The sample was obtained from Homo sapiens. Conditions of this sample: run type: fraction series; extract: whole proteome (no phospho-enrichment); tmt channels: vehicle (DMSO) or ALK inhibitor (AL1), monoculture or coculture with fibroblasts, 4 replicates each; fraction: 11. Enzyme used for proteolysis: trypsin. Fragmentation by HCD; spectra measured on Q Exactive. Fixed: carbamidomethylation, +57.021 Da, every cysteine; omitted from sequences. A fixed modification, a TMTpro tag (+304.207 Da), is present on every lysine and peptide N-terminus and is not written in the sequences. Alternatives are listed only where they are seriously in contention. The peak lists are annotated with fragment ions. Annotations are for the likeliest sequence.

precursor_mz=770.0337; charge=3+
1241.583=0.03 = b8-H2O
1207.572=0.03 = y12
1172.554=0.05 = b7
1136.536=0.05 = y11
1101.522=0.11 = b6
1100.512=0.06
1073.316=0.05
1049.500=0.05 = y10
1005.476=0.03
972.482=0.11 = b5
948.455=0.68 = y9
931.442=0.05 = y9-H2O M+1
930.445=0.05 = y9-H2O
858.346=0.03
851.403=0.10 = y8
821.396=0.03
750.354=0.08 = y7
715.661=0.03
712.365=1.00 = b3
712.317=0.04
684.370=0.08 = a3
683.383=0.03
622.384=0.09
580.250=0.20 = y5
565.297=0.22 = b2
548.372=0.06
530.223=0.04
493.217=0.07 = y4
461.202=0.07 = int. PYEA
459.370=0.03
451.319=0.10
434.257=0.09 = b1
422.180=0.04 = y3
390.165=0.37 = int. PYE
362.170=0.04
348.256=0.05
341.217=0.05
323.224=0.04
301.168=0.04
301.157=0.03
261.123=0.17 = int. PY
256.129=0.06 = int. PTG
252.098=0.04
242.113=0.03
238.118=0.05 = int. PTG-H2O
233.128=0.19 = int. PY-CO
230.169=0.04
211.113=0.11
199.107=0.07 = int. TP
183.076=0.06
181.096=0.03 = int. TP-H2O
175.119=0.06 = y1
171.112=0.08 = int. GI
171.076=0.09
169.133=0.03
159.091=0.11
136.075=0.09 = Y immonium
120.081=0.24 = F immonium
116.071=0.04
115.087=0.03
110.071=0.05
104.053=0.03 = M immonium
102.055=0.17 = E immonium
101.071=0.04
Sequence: EMFPYEASTPTGISASCR - confident
Molecular formula: C93[13C]7H155N23[15N]2O33S2 | Calculated monoisotopic mass: 2307.0836 Da | Precursor mass error: -1.9 ppm | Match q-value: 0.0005 | Protein match: Lamina-associated polypeptide 2, isoforms beta/gamma (TMPO, P42167) | Residues: 347-364